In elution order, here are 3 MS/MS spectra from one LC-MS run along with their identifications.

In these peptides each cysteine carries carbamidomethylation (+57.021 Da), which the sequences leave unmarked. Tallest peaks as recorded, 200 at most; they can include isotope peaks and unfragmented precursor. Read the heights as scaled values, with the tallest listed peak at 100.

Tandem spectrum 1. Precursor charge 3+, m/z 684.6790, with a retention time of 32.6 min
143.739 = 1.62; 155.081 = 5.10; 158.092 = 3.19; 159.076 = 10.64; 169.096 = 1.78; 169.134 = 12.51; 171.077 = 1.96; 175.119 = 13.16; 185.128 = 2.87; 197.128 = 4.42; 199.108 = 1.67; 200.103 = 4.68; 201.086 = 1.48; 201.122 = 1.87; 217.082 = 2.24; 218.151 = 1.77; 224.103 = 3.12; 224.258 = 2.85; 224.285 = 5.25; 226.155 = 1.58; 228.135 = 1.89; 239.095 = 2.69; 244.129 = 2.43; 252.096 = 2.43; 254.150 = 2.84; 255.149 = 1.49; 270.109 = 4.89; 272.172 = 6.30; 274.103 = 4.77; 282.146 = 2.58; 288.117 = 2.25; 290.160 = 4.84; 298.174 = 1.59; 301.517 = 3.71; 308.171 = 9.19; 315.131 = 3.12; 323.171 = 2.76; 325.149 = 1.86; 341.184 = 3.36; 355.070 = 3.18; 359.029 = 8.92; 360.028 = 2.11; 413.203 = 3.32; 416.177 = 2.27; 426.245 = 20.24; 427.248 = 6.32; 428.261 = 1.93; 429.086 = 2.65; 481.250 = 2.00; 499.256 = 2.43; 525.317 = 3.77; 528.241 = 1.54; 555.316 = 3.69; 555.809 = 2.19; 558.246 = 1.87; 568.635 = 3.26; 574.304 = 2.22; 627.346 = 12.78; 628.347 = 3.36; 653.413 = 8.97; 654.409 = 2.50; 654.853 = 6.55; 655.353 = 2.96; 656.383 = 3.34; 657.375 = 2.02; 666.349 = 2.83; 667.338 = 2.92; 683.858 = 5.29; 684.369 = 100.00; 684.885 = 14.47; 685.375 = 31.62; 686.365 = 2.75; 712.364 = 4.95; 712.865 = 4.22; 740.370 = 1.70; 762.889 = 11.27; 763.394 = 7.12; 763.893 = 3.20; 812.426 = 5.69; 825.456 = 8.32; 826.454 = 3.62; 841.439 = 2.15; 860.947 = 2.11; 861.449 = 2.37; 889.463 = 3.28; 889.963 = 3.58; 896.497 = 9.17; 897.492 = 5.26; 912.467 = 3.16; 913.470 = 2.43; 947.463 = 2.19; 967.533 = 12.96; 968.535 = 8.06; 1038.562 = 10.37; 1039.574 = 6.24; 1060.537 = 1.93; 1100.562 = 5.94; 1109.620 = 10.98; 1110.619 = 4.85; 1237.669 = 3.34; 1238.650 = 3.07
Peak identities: y1 (175.119) | y2 (272.172) | y4 (426.245) | y5 (525.317) | y6 (653.413) | y8 (825.456) | y9 (896.497) | y10 (967.533) | y11 (1038.562) | y12 (1109.620) | y12(2+) (555.316) | y13 (1237.669) | y14(2+) (654.853) | y15(2+) (712.364) | y16(2+) (762.889) | y17(2+) (812.426) | y18(2+) (860.947) | y19(2+) (889.463) | b2 (159.076) | b3 (274.103) | y1-NH3 (158.092) | y2-NH3 (255.149) | internal-GP (155.081) | internal-PV-CO (169.134) | internal-PV (197.128) | internal-AQ (200.103) | internal-VT (201.122) | internal-TD (217.082) | internal-DK (244.129) | internal-GPV (254.150) | internal-DGP (270.109) | internal-TDA (288.117) | internal-PVT (298.174) | internal-DAQ (315.131) | internal-PVTD (413.203) | internal-TDAQ (416.177) | y4 13C (427.248) | y14(2+) 13C (655.353) | y15(2+) 13C (712.865) | y16(2+) 13C (763.394) | y16(2+) 13C2 (763.893) | y8 13C (826.454) | y18(2+) 13C (861.449) | y19(2+) 13C (889.963) | y10 13C (968.535) | y11 13C (1039.574) | y12 13C (1110.619)
Candidates:
  SADGPVTDAQAAAAGDKVPGPR at M+1 (prob. 0.99)
Theoretical neutral mass: 2050.0079 Da | Share of listed intensity explained: 47%

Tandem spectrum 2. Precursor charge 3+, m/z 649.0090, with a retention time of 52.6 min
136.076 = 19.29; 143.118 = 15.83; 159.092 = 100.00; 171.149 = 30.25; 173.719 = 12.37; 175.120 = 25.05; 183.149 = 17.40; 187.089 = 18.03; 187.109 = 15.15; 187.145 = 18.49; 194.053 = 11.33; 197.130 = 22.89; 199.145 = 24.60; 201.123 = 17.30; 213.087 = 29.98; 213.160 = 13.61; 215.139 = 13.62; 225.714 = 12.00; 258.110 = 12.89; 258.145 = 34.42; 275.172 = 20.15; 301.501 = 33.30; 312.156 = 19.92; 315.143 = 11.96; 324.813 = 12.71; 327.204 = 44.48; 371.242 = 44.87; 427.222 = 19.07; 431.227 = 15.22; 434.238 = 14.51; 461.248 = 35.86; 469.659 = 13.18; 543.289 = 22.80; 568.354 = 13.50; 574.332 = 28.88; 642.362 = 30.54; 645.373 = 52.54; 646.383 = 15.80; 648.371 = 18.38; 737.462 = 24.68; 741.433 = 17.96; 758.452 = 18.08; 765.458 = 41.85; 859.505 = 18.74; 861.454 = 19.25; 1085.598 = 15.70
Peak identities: y2 (275.172) | y3 (461.248) | y4 (574.332) | y5 (645.373) | y6 (758.452) | y7 (859.505) | b2 (199.145) | b3 (327.204) | b5 (568.354) | y2-NH3 (258.145) | y6-NH3 (741.433) | a2 (171.149) | internal-TL-CO (187.145) | internal-TL-H2O (197.130) | internal-TL (215.139) | internal-WQ (315.143) | Imm-W (159.092)
Candidates:
  VVQLQSGDEETLALWQK at M+1 (prob. 0.99)
Theoretical neutral mass: 1943.0000 Da | Share of listed intensity explained: 47%

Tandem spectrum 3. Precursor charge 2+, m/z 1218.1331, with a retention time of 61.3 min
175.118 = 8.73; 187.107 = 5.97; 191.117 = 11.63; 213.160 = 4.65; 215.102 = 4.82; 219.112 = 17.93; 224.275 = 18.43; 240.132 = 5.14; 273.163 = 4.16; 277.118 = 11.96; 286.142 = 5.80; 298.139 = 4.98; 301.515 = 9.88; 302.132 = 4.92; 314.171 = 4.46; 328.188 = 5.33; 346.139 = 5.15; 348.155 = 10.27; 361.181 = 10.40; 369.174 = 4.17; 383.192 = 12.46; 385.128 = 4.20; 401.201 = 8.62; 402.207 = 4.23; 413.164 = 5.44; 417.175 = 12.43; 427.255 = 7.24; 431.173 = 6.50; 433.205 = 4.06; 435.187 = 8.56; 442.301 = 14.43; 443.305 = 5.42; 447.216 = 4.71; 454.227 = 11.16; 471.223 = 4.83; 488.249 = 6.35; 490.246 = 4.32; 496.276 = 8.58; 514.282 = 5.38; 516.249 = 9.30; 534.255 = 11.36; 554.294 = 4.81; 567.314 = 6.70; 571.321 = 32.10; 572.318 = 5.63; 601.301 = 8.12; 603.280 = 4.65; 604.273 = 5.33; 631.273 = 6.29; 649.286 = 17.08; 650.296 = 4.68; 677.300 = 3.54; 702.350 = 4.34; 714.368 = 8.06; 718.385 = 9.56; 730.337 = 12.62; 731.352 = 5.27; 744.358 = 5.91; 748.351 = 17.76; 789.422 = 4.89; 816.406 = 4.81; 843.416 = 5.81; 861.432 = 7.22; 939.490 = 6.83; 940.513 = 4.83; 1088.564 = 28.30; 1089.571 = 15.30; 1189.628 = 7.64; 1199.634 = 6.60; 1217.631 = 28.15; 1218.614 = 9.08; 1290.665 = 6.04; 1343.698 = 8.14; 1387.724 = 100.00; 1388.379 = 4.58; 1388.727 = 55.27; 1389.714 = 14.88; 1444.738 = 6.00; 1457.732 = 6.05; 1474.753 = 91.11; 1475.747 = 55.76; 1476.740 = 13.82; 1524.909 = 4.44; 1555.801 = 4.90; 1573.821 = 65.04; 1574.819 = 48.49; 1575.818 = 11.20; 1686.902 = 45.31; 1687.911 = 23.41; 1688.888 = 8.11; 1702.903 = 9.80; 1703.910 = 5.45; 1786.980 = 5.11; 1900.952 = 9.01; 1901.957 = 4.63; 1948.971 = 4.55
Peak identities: y1 (175.118) | y3 (361.181) | y5 (571.321) | y6 (718.385) | y7 (789.422) | y10 (1088.564) | y11 (1189.628) | y12 (1290.665) | y13 (1387.724) | y14 (1474.753) | y15 (1573.821) | y16 (1686.902) | b2 (219.112) | b3 (348.155) | b4 (435.187) | b5 (534.255) | b6 (649.286) | b7 (748.351) | b8 (861.432) | y5-NH3 (554.294) | y14-NH3 (1457.732) | y15-H2O (1555.801) | b4-H2O (417.175) | b5-H2O (516.249) | b6-H2O (631.273) | b7-H2O (730.337) | b8-H2O (843.416) | a2 (191.117) | precursor(2+) (1217.631) | internal-SV (187.107) | internal-VI (213.160) | internal-VD (215.102) | internal-FE (277.118) | internal-SPT (286.142) | internal-SVD (302.132) | internal-VDV (314.171) | internal-DVI (328.188) | internal-SVDV (401.201) | internal-VDVI (427.255) | internal-ESVD (431.173) | internal-SVDV 13C (402.207) | y10 13C (1089.571) | y13 13C (1388.727) | y14 13C (1475.747) | y14 13C2 (1476.740) | y15 13C (1574.819) | y15 13C2 (1575.818) | y16 13C (1687.911)
Candidates:
  AFESVDVIVSPTTPTTAFPIGER at M+1 (prob. 0.99)
Theoretical neutral mass: 2433.2428 Da | Share of listed intensity explained: 74%

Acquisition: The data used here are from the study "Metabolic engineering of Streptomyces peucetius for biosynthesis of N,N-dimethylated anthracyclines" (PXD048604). The sample material stems from Streptomyces peucetius subsp. caesius. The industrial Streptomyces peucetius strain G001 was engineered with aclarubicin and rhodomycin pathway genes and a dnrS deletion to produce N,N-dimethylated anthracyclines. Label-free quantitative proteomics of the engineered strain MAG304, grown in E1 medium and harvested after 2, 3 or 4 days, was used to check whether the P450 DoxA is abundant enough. Cleavage enzyme: trypsin. Instrument: Q Exactive HF, HCD.